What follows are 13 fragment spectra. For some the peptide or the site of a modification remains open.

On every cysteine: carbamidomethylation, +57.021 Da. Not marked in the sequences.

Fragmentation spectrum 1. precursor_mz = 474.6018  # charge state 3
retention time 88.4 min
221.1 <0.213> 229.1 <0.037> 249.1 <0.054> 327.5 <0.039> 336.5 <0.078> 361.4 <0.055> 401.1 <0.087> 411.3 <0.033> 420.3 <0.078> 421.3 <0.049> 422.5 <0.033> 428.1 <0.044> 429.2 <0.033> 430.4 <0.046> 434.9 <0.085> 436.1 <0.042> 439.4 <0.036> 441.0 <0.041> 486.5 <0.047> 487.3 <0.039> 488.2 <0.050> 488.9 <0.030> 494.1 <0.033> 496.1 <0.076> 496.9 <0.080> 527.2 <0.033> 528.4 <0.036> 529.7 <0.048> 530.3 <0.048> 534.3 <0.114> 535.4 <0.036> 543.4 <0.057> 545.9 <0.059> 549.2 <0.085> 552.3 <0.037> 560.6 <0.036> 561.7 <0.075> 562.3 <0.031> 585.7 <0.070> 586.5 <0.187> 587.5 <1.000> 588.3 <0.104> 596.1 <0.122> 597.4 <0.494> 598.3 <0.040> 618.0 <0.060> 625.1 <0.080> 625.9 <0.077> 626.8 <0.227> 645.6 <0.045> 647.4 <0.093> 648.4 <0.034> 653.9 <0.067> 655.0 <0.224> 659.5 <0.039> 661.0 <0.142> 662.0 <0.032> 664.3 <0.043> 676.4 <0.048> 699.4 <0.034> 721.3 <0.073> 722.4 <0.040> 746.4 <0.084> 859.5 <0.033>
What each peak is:
534.3  y4
647.4  y5
746.4  y6
859.5  y7
587.5  y10++
661.0  y11++
249.1  b2
676.4  b6
221.1  a2
535.4  y4 isotope
648.4  y5 isotope
Potential peptides:
- TFDAQIVIIEHK[Label:13C(6)15N(2)] - 0.99
PTMs: a heavy SILAC label on K12; Molecular formula: C59[13C]6H104N14[15N]2O19; Bond coverage: 6 of 11; From protein: Eukaryotic peptide chain release factor GTP-binding subunit ERF3A (GSPT1, P15170); Observed mass: 1420.784 Da

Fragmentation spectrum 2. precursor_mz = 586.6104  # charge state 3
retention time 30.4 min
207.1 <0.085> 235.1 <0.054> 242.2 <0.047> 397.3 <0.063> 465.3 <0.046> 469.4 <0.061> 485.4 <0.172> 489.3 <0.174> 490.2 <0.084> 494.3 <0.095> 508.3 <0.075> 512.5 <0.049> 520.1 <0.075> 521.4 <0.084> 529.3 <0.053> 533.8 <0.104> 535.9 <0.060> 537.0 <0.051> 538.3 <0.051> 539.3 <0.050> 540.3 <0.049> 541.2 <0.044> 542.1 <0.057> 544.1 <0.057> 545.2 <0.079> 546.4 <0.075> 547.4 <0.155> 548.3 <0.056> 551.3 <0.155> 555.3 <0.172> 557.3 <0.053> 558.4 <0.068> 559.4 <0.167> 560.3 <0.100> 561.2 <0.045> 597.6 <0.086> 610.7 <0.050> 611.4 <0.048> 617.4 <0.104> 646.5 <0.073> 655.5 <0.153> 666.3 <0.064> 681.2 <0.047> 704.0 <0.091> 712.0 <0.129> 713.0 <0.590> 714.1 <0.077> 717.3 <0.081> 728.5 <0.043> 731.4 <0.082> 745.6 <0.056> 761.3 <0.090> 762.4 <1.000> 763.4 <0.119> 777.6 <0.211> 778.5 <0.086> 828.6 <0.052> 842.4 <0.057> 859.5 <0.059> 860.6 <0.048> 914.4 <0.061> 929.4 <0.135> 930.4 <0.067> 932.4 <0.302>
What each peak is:
521.4  y4
547.4  y9++
597.6  y10++
655.5  y11++
713.0  y12++
235.1  b2
704.0  y12-H2O++
207.1  a2
762.4  y13++ or b7
Potential peptides:
- AYVDDTPAEQM[Oxidation]K[Label:13C(6)15N(2)]AER[Label:13C(6)15N(4)] - 0.98
PTMs: oxidation on M11, a heavy SILAC label on K12 and a heavy SILAC label on R15; Molecular formula: C60[13C]12H114N14[15N]6O28S; Bond coverage: 6 of 14; From protein: Bifunctional glutamate/proline--tRNA ligase (EPRS1, P07814); Observed mass: 1756.809 Da

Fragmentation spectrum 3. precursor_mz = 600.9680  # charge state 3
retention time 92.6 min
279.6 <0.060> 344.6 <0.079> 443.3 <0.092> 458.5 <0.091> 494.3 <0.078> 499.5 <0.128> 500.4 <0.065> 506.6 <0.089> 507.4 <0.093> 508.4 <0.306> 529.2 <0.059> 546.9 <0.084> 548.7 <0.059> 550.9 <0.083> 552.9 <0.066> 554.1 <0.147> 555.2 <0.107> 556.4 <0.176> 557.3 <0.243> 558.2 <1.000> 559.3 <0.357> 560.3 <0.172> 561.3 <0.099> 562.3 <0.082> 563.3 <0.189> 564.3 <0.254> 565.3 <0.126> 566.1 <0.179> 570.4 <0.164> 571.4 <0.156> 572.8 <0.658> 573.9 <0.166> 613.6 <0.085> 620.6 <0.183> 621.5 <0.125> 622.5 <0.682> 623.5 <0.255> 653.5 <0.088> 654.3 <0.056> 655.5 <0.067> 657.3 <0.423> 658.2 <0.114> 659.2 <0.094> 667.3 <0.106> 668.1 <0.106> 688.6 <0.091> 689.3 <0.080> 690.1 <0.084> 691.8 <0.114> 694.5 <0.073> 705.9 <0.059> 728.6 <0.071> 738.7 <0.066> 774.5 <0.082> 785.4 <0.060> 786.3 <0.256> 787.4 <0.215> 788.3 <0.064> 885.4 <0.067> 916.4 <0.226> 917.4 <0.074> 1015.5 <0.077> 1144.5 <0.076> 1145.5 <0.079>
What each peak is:
558.2  y4
279.6  y4++
657.3  y5
786.3  y6
885.4  y7
443.3  y7++
557.3  y9++
344.6  b5++
916.4  b7
1015.5  b8
508.4  b8++
1144.5  b9
572.8  b9++
622.5  b10++
559.3  y4 isotope
658.2  y5 isotope
917.4  b7 isotope
Potential peptides:
- R[Label:13C(6)15N(4)]YNFPVEVEVPM[Oxidation]ER[Label:13C(6)15N(4)] - 0.90
PTMs: a heavy SILAC label on R1, oxidation on M12 and a heavy SILAC label on R14; Molecular formula: C67[13C]12H121N13[15N]8O24S; Bond coverage: 5 of 13; From protein: DNA-dependent protein kinase catalytic subunit (PRKDC, P78527); Observed mass: 1799.882 Da

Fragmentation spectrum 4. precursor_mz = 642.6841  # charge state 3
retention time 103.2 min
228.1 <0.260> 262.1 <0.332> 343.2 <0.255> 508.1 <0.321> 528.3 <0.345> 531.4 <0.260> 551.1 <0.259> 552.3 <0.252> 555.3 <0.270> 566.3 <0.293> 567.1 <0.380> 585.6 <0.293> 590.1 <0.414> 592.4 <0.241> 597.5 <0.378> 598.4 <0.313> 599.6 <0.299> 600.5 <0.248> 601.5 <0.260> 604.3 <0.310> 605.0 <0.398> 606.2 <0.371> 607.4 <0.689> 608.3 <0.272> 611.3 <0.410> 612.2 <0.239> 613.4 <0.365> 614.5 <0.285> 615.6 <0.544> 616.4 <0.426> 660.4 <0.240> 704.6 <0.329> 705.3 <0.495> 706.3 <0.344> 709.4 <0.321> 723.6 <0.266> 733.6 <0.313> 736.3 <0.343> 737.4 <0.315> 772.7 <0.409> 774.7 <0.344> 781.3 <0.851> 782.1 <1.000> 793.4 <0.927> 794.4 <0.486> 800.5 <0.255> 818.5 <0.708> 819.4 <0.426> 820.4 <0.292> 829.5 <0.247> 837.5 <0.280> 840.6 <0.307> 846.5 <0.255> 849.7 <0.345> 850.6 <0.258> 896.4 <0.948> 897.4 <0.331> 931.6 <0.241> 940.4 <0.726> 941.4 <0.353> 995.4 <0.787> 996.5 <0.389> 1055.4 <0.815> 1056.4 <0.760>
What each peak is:
552.3  y4
896.4  y7
995.4  y8
555.3  y9++
611.3  y10++
849.7  y14++
705.3  b6
818.5  b7
931.6  b8
800.5  b7-H2O
781.3  y6 or y13++
819.4  b7 isotope
897.4  y7 isotope
996.5  y8 isotope
Potential peptides:
- DLK[Label:13C(6)15N(2)]PENILVDNDFHIK[Label:13C(6)15N(2)] - 0.99
PTMs: a heavy SILAC label on K3 and a heavy SILAC label on K16; Molecular formula: C74[13C]12H136N18[15N]4O27; Bond coverage: 6 of 15; From protein: Receptor-interacting serine/threonine-protein kinase 1 (RIPK1, Q13546); Observed mass: 1925.030 Da

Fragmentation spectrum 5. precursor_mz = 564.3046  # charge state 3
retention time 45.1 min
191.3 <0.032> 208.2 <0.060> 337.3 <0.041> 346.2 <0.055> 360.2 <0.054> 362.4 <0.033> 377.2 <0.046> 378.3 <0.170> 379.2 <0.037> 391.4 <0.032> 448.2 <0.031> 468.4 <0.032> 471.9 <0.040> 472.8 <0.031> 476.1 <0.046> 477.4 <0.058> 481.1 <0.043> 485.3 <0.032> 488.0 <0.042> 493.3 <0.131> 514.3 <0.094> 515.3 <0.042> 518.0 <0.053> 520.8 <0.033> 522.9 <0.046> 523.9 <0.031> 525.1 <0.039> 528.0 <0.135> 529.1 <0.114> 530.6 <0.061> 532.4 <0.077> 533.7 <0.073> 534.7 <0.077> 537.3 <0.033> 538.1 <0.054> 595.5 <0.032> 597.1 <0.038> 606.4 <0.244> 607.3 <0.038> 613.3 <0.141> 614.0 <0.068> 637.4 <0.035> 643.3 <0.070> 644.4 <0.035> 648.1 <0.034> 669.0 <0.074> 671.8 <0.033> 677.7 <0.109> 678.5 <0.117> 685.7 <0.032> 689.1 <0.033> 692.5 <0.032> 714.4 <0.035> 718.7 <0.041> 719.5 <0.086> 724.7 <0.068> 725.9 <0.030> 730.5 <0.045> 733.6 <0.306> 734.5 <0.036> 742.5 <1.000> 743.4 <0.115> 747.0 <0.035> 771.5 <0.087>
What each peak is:
378.3  y3
493.3  y4
606.4  y5
719.5  y6
613.3  y10++
677.7  y11++
742.5  y12++
208.2  b2
337.3  b3
730.5  b6
733.6  y12-H2O++
379.2  y3 isotope
607.3  y5 isotope
Potential peptides:
- AK[Label:13C(6)15N(2)]EETYNQLLDK[Label:13C(6)15N(2)]GR[Label:13C(6)15N(4)] - 0.99
PTMs: a heavy SILAC label on K2, a heavy SILAC label on K12 and a heavy SILAC label on R14; Molecular formula: C53[13C]18H117N13[15N]8O25; Bond coverage: 8 of 13; From protein: Microtubule-actin cross-linking factor 1, isoforms 6/7 (MACF1, O94854); Observed mass: 1689.892 Da

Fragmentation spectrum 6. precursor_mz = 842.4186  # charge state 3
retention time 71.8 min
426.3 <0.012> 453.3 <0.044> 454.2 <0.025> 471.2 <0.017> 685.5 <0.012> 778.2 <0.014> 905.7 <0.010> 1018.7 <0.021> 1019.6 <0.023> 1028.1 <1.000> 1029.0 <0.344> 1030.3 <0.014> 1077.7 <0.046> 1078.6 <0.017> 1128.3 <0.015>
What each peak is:
1028.1  y23++
1077.7  y24++
453.3  b5-H2O
Potential peptides:
- VGNTVPFGAGAAVGGGGGSSSSSEDVK[Label:13C(6)15N(2)]R[Label:13C(6)15N(4)] - 0.60
- none of these - 0.40
Observed mass: 2524.234 Da

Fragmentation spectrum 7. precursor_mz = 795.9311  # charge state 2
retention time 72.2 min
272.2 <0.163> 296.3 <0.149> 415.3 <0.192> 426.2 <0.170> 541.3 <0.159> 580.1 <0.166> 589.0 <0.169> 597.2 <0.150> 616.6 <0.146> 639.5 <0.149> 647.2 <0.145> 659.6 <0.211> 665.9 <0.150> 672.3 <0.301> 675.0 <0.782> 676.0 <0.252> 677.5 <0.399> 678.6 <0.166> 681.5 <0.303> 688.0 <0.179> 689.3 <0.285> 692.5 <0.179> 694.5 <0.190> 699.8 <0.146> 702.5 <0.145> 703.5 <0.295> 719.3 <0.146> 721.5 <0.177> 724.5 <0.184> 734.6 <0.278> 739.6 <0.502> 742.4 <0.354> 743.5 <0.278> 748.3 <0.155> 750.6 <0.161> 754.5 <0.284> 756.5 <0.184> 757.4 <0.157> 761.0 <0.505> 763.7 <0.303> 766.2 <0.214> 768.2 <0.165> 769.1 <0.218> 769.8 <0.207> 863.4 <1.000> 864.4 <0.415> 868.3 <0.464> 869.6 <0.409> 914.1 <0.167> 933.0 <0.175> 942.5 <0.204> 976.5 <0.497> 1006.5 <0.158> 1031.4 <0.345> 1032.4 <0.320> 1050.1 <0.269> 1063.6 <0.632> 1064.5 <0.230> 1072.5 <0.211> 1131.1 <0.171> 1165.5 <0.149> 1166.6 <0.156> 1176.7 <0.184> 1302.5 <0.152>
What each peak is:
426.2  y4
541.3  y5
677.5  y6
863.4  y8
976.5  y9
1063.6  y10
1176.7  y11
589.0  y11++
675.0  y13++
739.6  y14++
415.3  b4
1165.5  b11
597.2  b6-H2O
272.2  a3
678.6  y6 isotope
864.4  y8 isotope
1064.5  y10 isotope
Potential peptides:
- LEGDLSLADK[Label:13C(6)15N(2)]DVTAK[Label:13C(6)15N(2)] - 0.99
PTMs: a heavy SILAC label on K10 and a heavy SILAC label on K15; Molecular formula: C55[13C]12H115N13[15N]4O26; Bond coverage: 9 of 14; From protein: Protein AHNAK2 (AHNAK2, Q8IVF2); Observed mass: 1589.848 Da

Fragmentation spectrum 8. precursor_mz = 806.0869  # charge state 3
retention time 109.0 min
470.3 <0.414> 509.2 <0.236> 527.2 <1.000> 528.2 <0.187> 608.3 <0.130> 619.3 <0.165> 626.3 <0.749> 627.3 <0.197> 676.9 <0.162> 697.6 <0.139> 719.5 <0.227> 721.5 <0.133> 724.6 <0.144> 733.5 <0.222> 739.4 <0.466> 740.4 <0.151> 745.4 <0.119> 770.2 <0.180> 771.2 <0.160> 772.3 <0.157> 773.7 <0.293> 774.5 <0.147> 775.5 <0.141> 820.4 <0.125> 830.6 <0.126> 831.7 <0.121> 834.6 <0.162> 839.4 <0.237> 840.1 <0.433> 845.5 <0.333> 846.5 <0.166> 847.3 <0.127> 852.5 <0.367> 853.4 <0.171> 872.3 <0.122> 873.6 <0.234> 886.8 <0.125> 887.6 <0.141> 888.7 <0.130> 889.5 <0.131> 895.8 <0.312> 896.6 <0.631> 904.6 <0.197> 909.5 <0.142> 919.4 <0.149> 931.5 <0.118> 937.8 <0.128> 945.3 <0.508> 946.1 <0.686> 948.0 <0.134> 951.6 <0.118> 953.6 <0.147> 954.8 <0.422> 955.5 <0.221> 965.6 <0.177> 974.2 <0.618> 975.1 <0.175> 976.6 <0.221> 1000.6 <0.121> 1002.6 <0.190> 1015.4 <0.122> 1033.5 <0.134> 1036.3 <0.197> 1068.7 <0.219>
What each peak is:
470.3  y4
527.2  y5
626.3  y6
739.4  y7
852.5  y8
951.6  y9
745.4  b7
733.5  b14++
839.4  b16++
895.8  b17++
945.3  b18++
974.2  b19++
1002.6  b20++
509.2  y5-H2O
608.3  y6-H2O
721.5  y7-H2O
1033.5  b10-H2O
528.2  y5 isotope
627.3  y6 isotope
740.4  y7 isotope
853.4  y8 isotope
Potential peptides:
- AMQDAEVSK[Label:2H(4)]SDIGEVILVGGMTR[Label:13C(6)] - 0.90
PTMs: a SILAC label on K9 and a heavy SILAC label on R23; Molecular formula: C94[13C]6H168[2H]4N28O36S2; Bond coverage: 8 of 22; From protein: Stress-70 protein, mitochondrial (HSPA9, P38646); Observed mass: 2415.239 Da

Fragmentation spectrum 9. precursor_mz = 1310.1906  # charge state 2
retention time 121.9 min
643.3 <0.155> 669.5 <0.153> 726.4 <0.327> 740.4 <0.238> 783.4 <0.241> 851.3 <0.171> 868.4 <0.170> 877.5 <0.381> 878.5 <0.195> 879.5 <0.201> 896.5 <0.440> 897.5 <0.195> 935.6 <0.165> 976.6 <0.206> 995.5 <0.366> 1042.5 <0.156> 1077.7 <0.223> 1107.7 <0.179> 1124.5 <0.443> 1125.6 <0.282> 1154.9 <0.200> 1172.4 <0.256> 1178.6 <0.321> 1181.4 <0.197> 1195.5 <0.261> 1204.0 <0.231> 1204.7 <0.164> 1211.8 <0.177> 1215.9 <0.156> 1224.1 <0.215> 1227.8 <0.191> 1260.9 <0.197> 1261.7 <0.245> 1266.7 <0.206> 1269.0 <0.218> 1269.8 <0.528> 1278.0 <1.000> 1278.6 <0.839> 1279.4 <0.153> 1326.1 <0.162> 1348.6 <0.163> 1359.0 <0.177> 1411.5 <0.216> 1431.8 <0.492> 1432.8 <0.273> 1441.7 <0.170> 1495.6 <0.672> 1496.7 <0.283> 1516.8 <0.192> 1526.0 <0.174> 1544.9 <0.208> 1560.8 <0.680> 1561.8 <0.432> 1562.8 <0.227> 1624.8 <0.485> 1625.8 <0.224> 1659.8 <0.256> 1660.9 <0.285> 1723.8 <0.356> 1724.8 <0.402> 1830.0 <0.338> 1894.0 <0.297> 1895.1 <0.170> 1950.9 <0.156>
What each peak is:
669.5  y6
740.4  y7
877.5  y8
976.6  y9
1178.6  y11
1495.6  y14
1624.8  y15
1723.8  y16
1894.0  y18
1204.0  y22++
1260.9  y23++
726.4  b6
783.4  b7
896.5  b8
995.5  b9
1124.5  b10
1441.7  b13
1950.9  b18
879.5  b8-NH3
1107.7  b10-NH3
868.4  a8
1266.7  a12
897.5  b8 isotope
1125.6  b10 isotope
1496.7  y14 isotope
1724.8  y16 isotope
1895.1  y18 isotope
Potential peptides:
- VIHDNFGIVEGLM[Oxidation]TTVHAITATQK[Label:13C(6)15N(2)] - 0.99
PTMs: oxidation on M13 and a heavy SILAC label on K24; Molecular formula: C109[13C]6H187N29[15N]2O36S; Bond coverage: 12 of 23; From protein: Glyceraldehyde-3-phosphate dehydrogenase (GAPDH, P04406); Observed mass: 2618.367 Da

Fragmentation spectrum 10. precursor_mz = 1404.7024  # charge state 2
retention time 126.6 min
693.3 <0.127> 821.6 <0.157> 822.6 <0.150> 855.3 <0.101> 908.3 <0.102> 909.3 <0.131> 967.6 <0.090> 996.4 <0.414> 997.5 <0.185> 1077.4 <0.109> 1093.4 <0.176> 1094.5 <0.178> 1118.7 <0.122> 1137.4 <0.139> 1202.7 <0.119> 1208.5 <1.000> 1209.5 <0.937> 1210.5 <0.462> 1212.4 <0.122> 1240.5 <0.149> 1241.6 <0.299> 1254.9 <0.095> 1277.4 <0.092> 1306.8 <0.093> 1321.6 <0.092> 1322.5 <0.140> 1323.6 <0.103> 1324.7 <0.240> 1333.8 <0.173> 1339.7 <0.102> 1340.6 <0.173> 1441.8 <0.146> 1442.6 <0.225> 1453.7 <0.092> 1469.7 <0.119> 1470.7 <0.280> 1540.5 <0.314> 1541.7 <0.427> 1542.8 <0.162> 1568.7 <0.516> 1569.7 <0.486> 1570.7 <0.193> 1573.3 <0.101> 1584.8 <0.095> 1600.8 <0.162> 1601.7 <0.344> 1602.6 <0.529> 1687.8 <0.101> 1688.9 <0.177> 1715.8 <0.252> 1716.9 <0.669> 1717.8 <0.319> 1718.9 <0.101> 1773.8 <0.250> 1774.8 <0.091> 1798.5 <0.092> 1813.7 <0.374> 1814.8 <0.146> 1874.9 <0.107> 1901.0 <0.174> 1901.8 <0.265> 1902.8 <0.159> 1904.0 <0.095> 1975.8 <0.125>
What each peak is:
693.3  y6
908.3  y9
1240.5  y12
1339.7  y13
1600.8  y15
996.4  b9
1208.5  b11
1469.7  b13
1568.7  b14
1321.6  y13-H2O
1687.8  a15
1093.4  y11 or b10
1322.5  b12 or y13-NH3
1715.8  y16 or b15
997.5  b9 isotope
1209.5  b11 isotope
1569.7  b14 isotope
Potential peptides:
- SGPFGQIFR[Label:13C(6)]PDNFVFGQSGAGNNWAK[Label:2H(4)] - 0.90
PTMs: a heavy SILAC label on R9 and a SILAC label on K26; Molecular formula: C122[13C]6H176[2H]4N36O36; Bond coverage: 6 of 25; Observed mass: 2807.390 Da

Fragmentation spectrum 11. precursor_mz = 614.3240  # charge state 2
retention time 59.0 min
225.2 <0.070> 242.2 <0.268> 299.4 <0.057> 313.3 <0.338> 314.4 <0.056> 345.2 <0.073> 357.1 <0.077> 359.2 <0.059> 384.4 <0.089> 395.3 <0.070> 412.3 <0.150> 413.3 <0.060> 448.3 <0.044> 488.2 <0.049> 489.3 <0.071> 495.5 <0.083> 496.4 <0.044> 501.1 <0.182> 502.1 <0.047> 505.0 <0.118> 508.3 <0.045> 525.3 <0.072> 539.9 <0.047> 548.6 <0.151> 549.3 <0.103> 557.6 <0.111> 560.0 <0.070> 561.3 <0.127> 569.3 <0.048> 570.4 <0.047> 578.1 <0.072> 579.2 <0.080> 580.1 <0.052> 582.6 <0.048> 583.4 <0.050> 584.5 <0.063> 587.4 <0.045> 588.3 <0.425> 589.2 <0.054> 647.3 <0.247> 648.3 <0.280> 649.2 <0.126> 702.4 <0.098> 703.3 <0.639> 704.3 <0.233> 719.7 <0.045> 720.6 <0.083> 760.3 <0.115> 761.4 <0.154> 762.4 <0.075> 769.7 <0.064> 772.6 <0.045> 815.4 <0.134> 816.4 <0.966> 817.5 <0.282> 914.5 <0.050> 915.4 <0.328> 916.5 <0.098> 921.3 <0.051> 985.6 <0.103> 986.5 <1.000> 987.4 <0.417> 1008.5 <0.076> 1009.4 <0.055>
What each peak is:
345.2  y2
588.3  y5
703.3  y6
816.4  y7
915.4  y8
986.5  y9
242.2  b2
313.3  b3
412.3  b4
525.3  b5
225.2  b2-NH3
395.3  b4-NH3
508.3  b5-NH3
384.4  a4
589.2  y5 isotope
704.3  y6 isotope
817.5  y7 isotope
916.5  y8 isotope
987.4  y9 isotope
Potential peptides:
- IQAVIDSGVCR[Label:13C(6)15N(4)] - 0.99
PTMs: a heavy SILAC label on R11; Molecular formula: C44[13C]6H88N12[15N]4O17S; Bond coverage: 6 of 10; Observed mass: 1226.633 Da

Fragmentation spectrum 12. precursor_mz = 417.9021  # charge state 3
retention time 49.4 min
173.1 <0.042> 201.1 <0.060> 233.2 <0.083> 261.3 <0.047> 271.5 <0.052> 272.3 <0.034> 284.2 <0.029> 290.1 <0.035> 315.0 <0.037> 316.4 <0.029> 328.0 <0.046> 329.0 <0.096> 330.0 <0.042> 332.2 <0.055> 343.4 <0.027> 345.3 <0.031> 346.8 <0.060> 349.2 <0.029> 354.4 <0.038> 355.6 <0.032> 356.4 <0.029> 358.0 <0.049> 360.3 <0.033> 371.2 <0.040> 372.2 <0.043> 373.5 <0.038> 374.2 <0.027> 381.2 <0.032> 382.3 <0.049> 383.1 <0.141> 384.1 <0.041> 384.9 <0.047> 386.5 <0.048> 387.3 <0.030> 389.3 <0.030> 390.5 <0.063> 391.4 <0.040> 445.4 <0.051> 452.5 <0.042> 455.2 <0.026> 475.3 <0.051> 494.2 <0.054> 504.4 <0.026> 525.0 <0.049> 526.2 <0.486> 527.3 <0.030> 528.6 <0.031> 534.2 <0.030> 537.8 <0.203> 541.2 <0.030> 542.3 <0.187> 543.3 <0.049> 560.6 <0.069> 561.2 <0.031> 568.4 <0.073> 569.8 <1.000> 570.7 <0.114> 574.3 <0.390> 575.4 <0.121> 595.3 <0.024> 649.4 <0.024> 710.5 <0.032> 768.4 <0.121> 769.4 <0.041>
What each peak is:
332.2  y2
445.4  y3
542.3  y4
768.4  y6
526.2  y8++
569.8  y9++
201.1  b2
710.5  b6
173.1  a2
543.3  y4 isotope
769.4  y6 isotope
Potential peptides:
- LSM[Oxidation]K[Label:13C(6)15N(2)]PEPLFR[Label:13C(6)15N(4)] - 0.99
PTMs: oxidation on M3, a heavy SILAC label on K4 and a heavy SILAC label on R10; Molecular formula: C44[13C]12H92N8[15N]6O15S; Bond coverage: 6 of 9; From protein: Microtubule-associated protein 1B (MAP1B, P46821); Observed mass: 1250.684 Da

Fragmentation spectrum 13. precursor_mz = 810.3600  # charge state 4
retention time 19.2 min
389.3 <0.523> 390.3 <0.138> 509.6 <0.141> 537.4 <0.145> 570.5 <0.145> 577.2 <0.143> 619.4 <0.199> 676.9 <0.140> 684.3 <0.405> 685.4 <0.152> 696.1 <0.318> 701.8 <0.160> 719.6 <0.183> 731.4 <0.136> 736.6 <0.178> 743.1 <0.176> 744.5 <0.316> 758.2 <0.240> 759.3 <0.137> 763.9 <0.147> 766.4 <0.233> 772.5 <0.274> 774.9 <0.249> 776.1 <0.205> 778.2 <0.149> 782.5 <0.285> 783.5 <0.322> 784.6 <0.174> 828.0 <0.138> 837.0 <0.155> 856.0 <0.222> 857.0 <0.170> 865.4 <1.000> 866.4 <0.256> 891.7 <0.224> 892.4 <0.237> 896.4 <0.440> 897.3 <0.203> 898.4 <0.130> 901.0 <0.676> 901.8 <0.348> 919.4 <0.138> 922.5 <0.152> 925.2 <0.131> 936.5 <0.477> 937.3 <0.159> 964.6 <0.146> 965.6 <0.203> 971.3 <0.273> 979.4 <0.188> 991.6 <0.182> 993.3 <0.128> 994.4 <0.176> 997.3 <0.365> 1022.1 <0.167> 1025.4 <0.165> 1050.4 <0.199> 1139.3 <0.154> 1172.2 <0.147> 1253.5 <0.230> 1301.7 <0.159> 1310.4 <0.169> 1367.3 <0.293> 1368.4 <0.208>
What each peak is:
389.3  y3
619.4  y5
782.5  y6
896.4  y7
1025.4  y8
570.5  y10++
1253.5  y12
684.3  y14++
997.3  y35+++
744.5  b17++
837.0  b20++
865.4  b21++
901.0  b22++
936.5  b23++
1022.1  b26++
1172.2  b30++
828.0  b20-H2O++
1301.7  b32-H2O++
390.3  y3 isotope
897.3  y7 isotope
Potential peptides:
- LK[Label:13C(6)15N(2)]TDNAGDQHGGGGGGGGGAGAAGGGGGGENYDDPHK[Label:13C(6)15N(2)] - 0.99
PTMs: a heavy SILAC label on K2 and a heavy SILAC label on K37; Molecular formula: C116[13C]12H192N42[15N]4O53; Bond coverage: 14 of 36; From protein: Heterogeneous nuclear ribonucleoprotein L (HNRNPL, P14866); Observed mass: 3237.411 Da

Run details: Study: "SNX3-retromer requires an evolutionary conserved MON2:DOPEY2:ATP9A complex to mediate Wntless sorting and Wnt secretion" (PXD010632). Sample origin: Homo sapiens. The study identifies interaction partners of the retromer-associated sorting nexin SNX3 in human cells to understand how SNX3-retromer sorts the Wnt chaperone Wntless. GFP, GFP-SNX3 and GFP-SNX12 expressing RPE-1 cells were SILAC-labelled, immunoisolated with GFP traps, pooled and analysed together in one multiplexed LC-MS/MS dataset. Protein cleavage by trypsin. Tandem mass spectra were obtained on LTQ Orbitrap Velos by means of CID fragmentation. Fragment masses are of low resolution, good to about 0.5 m/z.